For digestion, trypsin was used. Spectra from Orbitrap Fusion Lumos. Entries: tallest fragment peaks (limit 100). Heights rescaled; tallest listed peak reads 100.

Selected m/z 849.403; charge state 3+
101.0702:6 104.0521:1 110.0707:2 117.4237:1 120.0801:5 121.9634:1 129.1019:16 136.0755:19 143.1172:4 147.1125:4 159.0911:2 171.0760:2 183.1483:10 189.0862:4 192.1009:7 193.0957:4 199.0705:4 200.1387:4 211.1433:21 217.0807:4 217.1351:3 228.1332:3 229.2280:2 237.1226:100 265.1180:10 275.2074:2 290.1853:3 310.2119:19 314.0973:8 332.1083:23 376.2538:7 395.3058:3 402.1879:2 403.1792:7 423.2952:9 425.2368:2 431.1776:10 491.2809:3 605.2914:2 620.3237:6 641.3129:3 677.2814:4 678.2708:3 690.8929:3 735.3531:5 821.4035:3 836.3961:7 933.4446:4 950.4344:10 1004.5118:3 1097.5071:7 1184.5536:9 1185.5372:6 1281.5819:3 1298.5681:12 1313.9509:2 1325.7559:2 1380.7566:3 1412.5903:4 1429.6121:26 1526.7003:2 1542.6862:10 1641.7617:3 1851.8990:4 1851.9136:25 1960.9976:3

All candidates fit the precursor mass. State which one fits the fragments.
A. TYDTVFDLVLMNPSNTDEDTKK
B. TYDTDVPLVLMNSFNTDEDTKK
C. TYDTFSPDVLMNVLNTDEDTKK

Candidate B. A count of matched b and y ions gives 9 for A, 17 for B and 9 for C.

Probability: 0.99
Ion assignments:
| m/z | ion |
|---|---|
| 104.0521 | immonium M |
| 120.0801 | immonium F |
| 129.1019 | y1-H2O |
| 136.0755 | immonium Y |
| 147.1125 | y1 |
| 183.1483 | int PL-CO |
| 189.0862 | int DT-CO |
| 199.0705 | int DT-H2O |
| 211.1433 | int PL |
| 217.0807 | int DT |
| 237.1226 | a2 |
| 265.1180 | b2 |
| 275.2074 | y2 |
| 310.2119 | int VPL |
| 314.0973 | int DTD-H2O |
| 332.1083 | int DTD |
| 376.2538 | y3 |
| 423.2952 | int PLVL |
| 425.2368 | int DVPL |
| 431.1776 | int DTDV |
| 491.2809 | y4 |
| 620.3237 | y5 |
| 677.2814 | b6-H2O |
| 735.3531 | y6 |
| 821.4035 | y14 2+ |
| 836.3961 | y7 |
| 950.4344 | y8 |
| 1097.5071 | y9 |
| 1184.5536 | y10 |
| 1298.5681 | y11 |
| 1412.5903 | y12-NH3 |
| 1429.6121 | y12 |
| 1542.6862 | y13 |
| 1641.7617 | y14 |
| 1851.9136 | y16 |